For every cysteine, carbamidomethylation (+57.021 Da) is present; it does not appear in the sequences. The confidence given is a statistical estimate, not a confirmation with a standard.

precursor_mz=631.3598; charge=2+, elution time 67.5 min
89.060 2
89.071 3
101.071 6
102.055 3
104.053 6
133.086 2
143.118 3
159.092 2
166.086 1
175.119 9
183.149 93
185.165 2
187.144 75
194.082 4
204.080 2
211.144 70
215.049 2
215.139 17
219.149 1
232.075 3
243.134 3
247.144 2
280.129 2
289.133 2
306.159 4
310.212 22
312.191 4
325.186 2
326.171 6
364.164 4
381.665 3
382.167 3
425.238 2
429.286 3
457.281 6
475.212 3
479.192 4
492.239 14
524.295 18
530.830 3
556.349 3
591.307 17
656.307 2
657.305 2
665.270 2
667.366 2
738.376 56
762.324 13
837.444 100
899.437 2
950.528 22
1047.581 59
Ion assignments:
immonium M: 104.053
immonium W: 159.092
y1: 175.119
int. LP-CO: 183.149
a2: 187.144
int. LP: 211.144
b2: 215.139
int. VF-CO: 219.149
int. VF: 247.144
y2-NH3: 289.133
y2: 306.159
int. PIV: 310.212
b3: 312.191
int. PIVF: 457.281
y3-NH3: 475.212
y3: 492.239
y8(2+): 524.295
int. PIVFV: 556.349
y4: 591.307
y5: 738.376
y6: 837.444
y7: 950.528
y8: 1047.581
Rank 1: TLPIVFVWMR
Confidence in the match: firm, 99%
Mods: none
Formula: C62H96N14O12S
Error: -0.2 ppm
Matched intensity: 87%
Backbone bonds with an ion: 8 of 9
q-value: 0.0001
Protein: Sll1785 protein (sll1785, P73600)
Position in protein: 158-167
Organism: Synechocystis sp.
Measured neutral mass: 1260.705 Da
Stretches of unproven order: T1-L2
Likely also present: ACPLDVLEMVPWDGCK [z=3] - b2 232.075, y3 364.164, y4 479.192, b6 656.307, y5 665.270, y6 762.324

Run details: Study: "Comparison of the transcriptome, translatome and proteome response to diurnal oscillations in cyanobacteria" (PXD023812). The sample originates from Synechocystis sp. PCC 6803 substr. GT-I. The sample: strain: PCC 6803 substrain GT-I; material: cells; medium: BG-11; setting: turbidostat photobioreactor, artificial day-night light regime, 7% CO2. Digestion enzyme: trypsin. Instrument: Q Exactive HF (fragmentation by HCD).